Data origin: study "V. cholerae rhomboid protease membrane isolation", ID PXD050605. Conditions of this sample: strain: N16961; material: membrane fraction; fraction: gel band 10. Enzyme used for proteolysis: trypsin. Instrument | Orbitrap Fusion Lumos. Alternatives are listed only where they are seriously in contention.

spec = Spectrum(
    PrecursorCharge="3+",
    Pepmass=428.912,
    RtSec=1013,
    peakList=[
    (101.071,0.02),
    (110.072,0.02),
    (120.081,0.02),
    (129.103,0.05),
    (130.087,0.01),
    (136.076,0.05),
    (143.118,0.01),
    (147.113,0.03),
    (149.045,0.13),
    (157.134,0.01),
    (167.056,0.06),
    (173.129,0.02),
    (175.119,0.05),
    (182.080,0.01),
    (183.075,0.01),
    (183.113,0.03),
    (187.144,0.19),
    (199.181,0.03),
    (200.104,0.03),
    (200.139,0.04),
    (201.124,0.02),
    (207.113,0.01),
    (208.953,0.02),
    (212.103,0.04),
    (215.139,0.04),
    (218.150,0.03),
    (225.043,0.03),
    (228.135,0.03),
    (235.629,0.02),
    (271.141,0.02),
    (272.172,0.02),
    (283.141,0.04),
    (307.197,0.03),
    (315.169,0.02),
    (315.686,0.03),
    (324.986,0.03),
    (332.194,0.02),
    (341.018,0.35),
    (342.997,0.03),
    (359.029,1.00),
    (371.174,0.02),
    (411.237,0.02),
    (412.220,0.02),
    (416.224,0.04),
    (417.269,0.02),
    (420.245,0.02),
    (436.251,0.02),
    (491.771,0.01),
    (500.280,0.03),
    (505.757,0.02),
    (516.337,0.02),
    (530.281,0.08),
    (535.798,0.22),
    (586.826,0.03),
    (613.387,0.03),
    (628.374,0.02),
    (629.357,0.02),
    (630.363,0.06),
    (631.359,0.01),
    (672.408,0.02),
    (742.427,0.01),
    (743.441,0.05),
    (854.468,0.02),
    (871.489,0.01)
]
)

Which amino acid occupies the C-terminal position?
It is arginine (R).

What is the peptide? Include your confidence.
TIAQAMQIRPR [99%]

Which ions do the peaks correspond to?
101.071: Imm-Q, 175.119: y1, 187.144: a2, 215.139: b2, 272.172: y2, 436.251: y7(2+), 491.771: y8-NH3(2+), 500.280: y8(2+), 535.798: y9(2+), 854.468: y7-NH3, 871.489: y7